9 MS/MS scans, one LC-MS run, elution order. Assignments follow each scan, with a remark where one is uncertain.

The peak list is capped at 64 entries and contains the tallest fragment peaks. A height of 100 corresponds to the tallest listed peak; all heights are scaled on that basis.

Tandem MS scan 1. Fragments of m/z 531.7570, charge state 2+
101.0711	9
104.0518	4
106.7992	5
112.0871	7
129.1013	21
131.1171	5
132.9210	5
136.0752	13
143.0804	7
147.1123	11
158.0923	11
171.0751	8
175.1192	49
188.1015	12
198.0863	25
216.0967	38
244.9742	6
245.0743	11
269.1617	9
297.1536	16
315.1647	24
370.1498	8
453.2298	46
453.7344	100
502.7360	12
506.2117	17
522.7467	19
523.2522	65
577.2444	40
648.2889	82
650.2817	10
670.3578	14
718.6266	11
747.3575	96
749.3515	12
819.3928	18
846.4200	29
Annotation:
m/z 175.1192: y1 +R
m/z 506.2117: y5
m/z 577.2444: y6 +A
m/z 648.2889: y7 +A
m/z 747.3575: y8 +V
m/z 846.4200: y9 +V
m/z 216.0967: b2 +NT
m/z 315.1647: b3 +V
m/z 670.3578: b8
m/z 158.0923: y1-NH3
m/z 198.0863: b2-H2O
m/z 297.1536: b3-H2O
m/z 188.1015: a2
m/z 522.7467: parent-NH3^2
m/z 143.0804: internal AA
m/z 112.0871: imm R-NH3
m/z 523.2522: parent-NH3^2 M+1
Leading candidate: NTVVAAGGC[+57.0215]GR selected as M+1 - fairly high

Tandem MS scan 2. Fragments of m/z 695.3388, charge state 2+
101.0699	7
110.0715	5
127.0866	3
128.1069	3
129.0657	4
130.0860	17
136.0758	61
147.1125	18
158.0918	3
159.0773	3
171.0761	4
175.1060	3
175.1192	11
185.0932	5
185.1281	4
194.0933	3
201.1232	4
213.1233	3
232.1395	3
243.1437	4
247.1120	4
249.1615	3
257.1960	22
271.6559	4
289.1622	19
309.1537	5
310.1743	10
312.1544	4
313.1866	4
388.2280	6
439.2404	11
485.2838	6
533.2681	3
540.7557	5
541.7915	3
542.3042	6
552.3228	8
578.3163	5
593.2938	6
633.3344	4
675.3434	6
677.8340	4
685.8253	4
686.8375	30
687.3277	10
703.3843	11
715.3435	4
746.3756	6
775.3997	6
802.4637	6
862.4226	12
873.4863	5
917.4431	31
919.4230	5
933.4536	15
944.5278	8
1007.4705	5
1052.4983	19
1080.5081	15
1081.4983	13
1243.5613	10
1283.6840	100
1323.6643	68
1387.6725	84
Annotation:
m/z 147.1125: y1 +K
m/z 310.1743: y2 +Y
m/z 715.3435: y6
m/z 675.3434: b5
m/z 746.3756: b6 +A
m/z 917.4431: b8 +GN
m/z 1080.5081: b9 +Y
m/z 540.7557: b9^2
m/z 1243.5613: b10 +Y
m/z 130.0860: y1-NH3
m/z 686.8375: parent-NH3^2
m/z 136.0758: imm Y
Leading candidate: [+42.0106]-RFETVAGNYYK - very low

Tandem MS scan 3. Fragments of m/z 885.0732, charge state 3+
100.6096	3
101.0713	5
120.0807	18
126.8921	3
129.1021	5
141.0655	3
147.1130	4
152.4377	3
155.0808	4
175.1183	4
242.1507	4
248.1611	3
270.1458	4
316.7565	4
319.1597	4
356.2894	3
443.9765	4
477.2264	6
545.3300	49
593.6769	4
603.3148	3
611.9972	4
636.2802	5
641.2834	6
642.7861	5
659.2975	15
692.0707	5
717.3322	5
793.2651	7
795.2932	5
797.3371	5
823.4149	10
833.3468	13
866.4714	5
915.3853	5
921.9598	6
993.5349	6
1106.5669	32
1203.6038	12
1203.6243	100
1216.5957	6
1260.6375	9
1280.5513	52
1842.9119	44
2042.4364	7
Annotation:
m/z 147.1130: y1 +K
m/z 248.1611: y2 +T
m/z 545.3300: y5 +PSL
m/z 823.4149: y7 +YD
m/z 993.5349: y9 +GI
m/z 1106.5669: y10 +P[+15.9949]
m/z 1203.6243: y11 +P
m/z 1260.6375: y12 +G
m/z 1842.9119: y19
m/z 921.9598: y19^2
m/z 129.1021: y1-H2O
m/z 155.0808: internal GP
m/z 270.1458: internal P[+15.9949]GV
m/z 659.2975: internal PP[+15.9949]GIYD
m/z 101.0713: imm Q
m/z 120.0807: imm F
Leading candidate: GEDGFTGM[+15.9949]P[+15.9949]GVQGGAGPP[+15.9949]GIYDPSLTK - very low

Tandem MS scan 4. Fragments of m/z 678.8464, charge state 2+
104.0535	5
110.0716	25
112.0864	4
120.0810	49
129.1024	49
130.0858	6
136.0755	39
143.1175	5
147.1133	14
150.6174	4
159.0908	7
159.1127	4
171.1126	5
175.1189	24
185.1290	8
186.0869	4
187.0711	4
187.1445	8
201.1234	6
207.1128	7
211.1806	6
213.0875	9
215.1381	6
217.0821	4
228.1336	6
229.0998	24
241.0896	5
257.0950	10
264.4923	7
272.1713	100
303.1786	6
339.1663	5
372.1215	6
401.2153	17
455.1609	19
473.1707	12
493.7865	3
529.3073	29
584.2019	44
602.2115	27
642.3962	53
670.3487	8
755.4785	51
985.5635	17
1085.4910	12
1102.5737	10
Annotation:
m/z 175.1189: y1 +R
m/z 272.1713: y2 +P
m/z 401.2153: y3 +E
m/z 529.3073: y4 +K
m/z 642.3962: y5 +I
m/z 755.4785: y6 +I
m/z 985.5635: y8 +TE
m/z 257.0950: b2 +C[+39.9949]I
m/z 372.1215: b3 +D
m/z 473.1707: b4 +T
m/z 602.2115: b5 +E
m/z 455.1609: b4-H2O
m/z 584.2019: b5-H2O
m/z 229.0998: a2
m/z 217.0821: internal DT
m/z 112.0864: imm R-NH3
Leading candidate: C[+39.9949]IDTEIIKEPR - medium

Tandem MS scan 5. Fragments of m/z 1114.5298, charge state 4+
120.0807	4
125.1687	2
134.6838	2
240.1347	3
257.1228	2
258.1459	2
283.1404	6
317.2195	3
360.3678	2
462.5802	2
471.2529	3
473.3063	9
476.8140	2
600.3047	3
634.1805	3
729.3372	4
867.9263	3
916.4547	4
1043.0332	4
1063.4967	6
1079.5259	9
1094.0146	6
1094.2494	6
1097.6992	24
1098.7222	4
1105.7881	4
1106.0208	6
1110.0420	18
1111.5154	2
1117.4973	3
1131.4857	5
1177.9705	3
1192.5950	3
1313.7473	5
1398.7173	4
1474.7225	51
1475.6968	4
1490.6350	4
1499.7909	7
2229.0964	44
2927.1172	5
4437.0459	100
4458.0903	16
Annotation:
m/z 916.4547: y7
m/z 1079.5259: y8 +Y
m/z 1192.5950: y9 +L
m/z 1474.7225: y12 +PGQ
m/z 1043.0332: y18^2
m/z 1063.4967: y27^3
m/z 257.1228: b3 +QGA
m/z 600.3047: b6-H2O
m/z 729.3372: b7-H2O
m/z 1110.0420: parent-H2O^4
m/z 283.1404: internal PGQ
m/z 120.0807: imm F
Leading candidate: QGAFTLETQKYPDAM[+15.9949]NHC[+57.0215]DFPSVVLN[+0.9840]PGQLYDHQVVYR - low; or QGAFTLETQKYPDAM[+15.9949]NHC[+57.0215]DFPSVVLNPGQLYDHQVVYR selected as M+1 - very low
The extra dalton could be deamidation or an isotope peak.

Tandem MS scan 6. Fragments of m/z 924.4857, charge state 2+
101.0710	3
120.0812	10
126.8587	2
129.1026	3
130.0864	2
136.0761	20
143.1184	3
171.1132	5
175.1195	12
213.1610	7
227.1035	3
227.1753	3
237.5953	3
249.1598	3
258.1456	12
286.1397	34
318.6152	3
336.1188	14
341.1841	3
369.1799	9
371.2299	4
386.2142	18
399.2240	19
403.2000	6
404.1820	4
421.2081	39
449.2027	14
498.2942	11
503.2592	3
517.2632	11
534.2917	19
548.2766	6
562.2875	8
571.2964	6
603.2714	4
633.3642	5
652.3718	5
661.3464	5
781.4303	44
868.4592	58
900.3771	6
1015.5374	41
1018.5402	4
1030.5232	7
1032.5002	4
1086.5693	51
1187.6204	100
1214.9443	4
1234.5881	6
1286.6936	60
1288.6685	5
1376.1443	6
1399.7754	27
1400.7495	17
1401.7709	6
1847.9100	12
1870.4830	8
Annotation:
m/z 175.1195: y1 +R
m/z 386.2142: y3 +PN
m/z 571.2964: y5 +GQ
m/z 781.4303: y7 +PL
m/z 868.4592: y8 +S
m/z 1015.5374: y9 +F
m/z 1086.5693: y10 +A
m/z 1187.6204: y11 +T
m/z 1286.6936: y12 +V
m/z 1399.7754: y13 +I
m/z 336.1188: b3 +YN[+0.9840]G
m/z 449.2027: b4 +I
m/z 562.2875: b5 +I
m/z 661.3464: b6 +V
m/z 421.2081: a4
m/z 534.2917: a5
m/z 633.3642: a6
m/z 143.1184: internal GI-CO
m/z 171.1132: internal GI
m/z 213.1610: internal IV
m/z 227.1753: internal II
m/z 286.1397: internal N[+0.9840]GI
m/z 399.2240: internal N[+0.9840]GII
m/z 403.2000: internal AFSP
m/z 101.0710: imm Q
m/z 120.0812: imm F
m/z 136.0761: imm Y
Leading candidate: YN[+0.9840]GIIVTAFSPLGQPNR - high

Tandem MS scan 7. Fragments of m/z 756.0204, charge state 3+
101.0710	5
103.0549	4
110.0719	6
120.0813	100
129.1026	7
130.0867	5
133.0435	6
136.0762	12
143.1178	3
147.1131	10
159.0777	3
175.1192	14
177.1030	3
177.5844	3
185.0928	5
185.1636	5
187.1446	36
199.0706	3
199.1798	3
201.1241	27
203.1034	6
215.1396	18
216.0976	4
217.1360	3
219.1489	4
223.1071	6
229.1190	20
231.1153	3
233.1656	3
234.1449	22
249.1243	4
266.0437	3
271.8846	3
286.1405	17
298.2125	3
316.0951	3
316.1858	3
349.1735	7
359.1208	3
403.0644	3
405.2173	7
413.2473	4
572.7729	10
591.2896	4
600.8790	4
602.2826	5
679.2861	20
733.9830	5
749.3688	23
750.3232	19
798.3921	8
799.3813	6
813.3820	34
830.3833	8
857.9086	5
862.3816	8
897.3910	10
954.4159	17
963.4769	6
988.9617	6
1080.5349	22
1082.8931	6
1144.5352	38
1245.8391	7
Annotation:
m/z 147.1131: y1 +K
m/z 234.1449: y2 +S
m/z 349.1735: y3 +N[+0.9840]
m/z 679.2861: y6 +SQD
m/z 750.3232: y7 +A
m/z 897.3910: y8 +F
m/z 954.4159: y9 +G
m/z 215.1396: b2 +TL
m/z 316.1858: b3 +T
m/z 963.4769: b9
m/z 129.1026: y1-H2O
m/z 130.0867: y1-NH3
m/z 798.3921: b8-H2O
m/z 799.3813: b8-NH3
m/z 187.1446: a2
m/z 159.0777: internal TG
m/z 185.0928: internal TT-H2O
m/z 203.1034: internal TT
m/z 216.0976: internal TN
m/z 249.1243: internal FT
m/z 359.1208: internal QDN[+0.9840]
m/z 101.0710: imm Q
m/z 120.0813: imm F
Leading candidate: TLTNSGIEFFTTGFASQDN[+0.9840]SK - high

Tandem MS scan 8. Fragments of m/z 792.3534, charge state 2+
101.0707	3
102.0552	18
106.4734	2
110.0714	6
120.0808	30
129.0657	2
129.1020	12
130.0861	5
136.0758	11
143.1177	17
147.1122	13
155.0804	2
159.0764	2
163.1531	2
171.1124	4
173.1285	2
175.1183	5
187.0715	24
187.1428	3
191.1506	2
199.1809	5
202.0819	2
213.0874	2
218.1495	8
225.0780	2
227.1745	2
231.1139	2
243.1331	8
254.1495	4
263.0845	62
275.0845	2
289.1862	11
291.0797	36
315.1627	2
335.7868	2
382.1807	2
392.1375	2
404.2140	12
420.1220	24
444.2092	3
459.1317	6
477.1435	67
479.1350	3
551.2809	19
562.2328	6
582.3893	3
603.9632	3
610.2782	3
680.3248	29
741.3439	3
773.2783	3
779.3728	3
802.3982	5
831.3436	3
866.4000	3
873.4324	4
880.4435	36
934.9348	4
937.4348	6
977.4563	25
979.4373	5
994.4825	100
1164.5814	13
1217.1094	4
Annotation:
m/z 147.1122: y1 +K
m/z 218.1495: y2 +A
m/z 289.1862: y3 +A
m/z 404.2140: y4 +D
m/z 551.2809: y5 +F
m/z 680.3248: y6 +E
m/z 880.4435: y8 +SL
m/z 994.4825: y9 +N
m/z 1164.5814: y11 +GI
m/z 291.0797: b2 +C[+39.9949]F
m/z 420.1220: b3 +E
m/z 477.1435: b4 +G
m/z 129.1020: y1-H2O
m/z 130.0861: y1-NH3
m/z 977.4563: y9-NH3
m/z 459.1317: b4-H2O
m/z 263.0845: a2
m/z 143.1177: internal GI-CO
m/z 159.0764: internal EG-CO
m/z 171.1124: internal GI
m/z 187.0715: internal EG
m/z 202.0819: internal NS
m/z 243.1331: internal LE
m/z 444.2092: internal NSLE
m/z 102.0552: imm E
m/z 120.0808: imm F
Leading candidate: C[+39.9949]FEGINSLEFDAAK - medium

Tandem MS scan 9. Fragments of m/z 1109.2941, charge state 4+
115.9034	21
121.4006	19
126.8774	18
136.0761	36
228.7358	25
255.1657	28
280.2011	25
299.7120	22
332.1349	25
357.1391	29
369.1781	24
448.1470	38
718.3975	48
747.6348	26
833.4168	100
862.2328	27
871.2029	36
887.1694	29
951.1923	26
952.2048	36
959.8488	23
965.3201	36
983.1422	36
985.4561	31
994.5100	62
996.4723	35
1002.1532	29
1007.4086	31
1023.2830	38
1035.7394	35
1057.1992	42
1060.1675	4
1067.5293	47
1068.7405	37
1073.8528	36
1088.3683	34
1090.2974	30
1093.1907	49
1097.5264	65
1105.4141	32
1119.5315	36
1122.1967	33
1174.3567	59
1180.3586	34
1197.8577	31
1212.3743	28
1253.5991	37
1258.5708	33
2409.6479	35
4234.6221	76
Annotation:
m/z 718.3975: y7
m/z 833.4168: y8 +D
m/z 996.4723: y9 +Y
m/z 1097.5264: y10 +T
m/z 1253.5991: y12 +GV
m/z 448.1470: b4
m/z 136.0761: imm Y
Leading candidate: ASC[+57.0215]EPPIFLELSYYGTC[+57.0215]AEERPIVLVGQGVTYDAGGLC[+57.0215]LK selected as M+1 - low

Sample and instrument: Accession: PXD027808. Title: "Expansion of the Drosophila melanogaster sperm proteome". The sample was taken from Drosophila melanogaster. Conditions of this sample: strain: w1118; material: sperm from seminal vesicles; time: 7 days old; medium: cornmeal medium. Enzyme: trypsin. The experiment used Q Exactive as its mass spectrometer.